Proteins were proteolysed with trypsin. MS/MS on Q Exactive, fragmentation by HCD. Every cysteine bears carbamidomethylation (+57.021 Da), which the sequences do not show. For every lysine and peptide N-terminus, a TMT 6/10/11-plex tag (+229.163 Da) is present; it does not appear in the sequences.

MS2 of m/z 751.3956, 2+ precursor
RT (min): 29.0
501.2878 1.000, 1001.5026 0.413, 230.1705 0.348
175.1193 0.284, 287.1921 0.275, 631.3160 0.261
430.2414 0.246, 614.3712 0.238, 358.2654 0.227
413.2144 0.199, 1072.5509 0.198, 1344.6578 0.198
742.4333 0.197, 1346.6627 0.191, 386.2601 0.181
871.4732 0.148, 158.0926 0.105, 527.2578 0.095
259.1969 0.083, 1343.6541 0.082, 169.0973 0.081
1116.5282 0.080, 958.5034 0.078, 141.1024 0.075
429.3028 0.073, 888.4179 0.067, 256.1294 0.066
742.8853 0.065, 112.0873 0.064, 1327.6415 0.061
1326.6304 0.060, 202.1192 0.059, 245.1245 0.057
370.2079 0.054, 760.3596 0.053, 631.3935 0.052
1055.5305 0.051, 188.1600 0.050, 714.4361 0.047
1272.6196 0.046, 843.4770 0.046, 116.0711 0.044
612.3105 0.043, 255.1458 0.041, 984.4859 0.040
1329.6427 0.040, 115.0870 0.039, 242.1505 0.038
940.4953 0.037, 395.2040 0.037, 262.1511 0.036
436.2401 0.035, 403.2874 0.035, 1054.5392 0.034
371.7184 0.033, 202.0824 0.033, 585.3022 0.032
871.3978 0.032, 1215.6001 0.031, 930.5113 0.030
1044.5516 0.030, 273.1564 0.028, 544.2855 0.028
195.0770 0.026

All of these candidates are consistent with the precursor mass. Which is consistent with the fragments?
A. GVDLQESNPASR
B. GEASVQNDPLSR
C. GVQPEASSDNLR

It is A, GVDLQESNPASR.

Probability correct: 0.99
Marked peaks: imm R-NH3 = 112.09, internal PA-CO = 141.10, y1-NH3 = 158.09, internal PA = 169.10, y1 = 175.12, internal SN = 202.08, intact tag = 230.17, internal LQ = 242.15, y2-NH3 = 245.12, internal PAS = 256.13, a1 = 259.20, y2 = 262.15, b1 = 287.19, a2 = 358.27, b2 = 386.26, y4-NH3 = 413.21, y4 = 430.24, b3 = 501.29, y5-NH3 = 527.26, y5 = 544.29, b4 = 614.37, y6 = 631.32, a5 = 714.44, b5 = 742.43, prec-NH3^2 = 742.89, y7 = 760.36, a6 = 843.48, y8-NH3 = 871.40, b6 = 871.47, y8 = 888.42, a7 = 930.51, b7-H2O = 940.50, b7 = 958.50, y9 = 1001.50, a8 = 1044.55, b8-H2O = 1054.54, b8-NH3 = 1055.53, b8 = 1072.55, y10 = 1116.53, y11 = 1215.60